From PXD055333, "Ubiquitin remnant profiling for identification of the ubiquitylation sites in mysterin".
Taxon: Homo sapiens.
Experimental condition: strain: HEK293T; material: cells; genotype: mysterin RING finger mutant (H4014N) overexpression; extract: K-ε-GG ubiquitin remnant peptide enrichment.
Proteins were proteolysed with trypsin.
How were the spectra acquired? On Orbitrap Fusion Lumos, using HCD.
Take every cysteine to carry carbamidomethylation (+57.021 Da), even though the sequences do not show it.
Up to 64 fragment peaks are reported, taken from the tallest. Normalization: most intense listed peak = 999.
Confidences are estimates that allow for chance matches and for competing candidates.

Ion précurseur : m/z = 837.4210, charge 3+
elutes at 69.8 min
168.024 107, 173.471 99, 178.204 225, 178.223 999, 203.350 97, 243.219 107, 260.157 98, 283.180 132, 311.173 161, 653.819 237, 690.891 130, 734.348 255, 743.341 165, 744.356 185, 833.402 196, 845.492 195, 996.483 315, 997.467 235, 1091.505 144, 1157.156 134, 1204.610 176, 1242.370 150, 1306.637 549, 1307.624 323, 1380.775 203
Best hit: LK[GG]FQNCSVLPGGVYVSETQNR (weak)
Identified fragments:
y6 734.348
y7 833.402
y8 996.483
y12 1306.637
y12 2+ 653.819
b9 1204.610
int PGGV 311.173